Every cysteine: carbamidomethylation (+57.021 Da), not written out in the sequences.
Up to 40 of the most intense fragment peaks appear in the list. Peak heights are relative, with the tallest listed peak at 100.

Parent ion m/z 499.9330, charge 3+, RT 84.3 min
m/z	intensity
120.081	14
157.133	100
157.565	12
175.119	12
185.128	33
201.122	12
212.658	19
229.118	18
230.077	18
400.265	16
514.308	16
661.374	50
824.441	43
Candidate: ALLDNFYFNPKR (0.99)
Modified residues: none
Calculated mass: 1496.7776 Da
Precursor error: -0.3 ppm
Explained intensity: 91%
Bonds covered: 6 of 11
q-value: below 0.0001
Fragment assignments: 120.081 is imm F | 157.133 is a2 | 175.119 is y1 | 185.128 is b2 | 201.122 is int LD-CO | 229.118 is int LD | 230.077 is int DN | 400.265 is y3 | 514.308 is y4 | 661.374 is y5 | 824.441 is y6

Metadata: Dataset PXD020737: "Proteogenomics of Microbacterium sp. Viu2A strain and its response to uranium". The biological material was derived from Microbacterium sp. Sample conditions: strain: Viu2A. The digest was prepared with trypsin. MS/MS acquired on Q Exactive HF.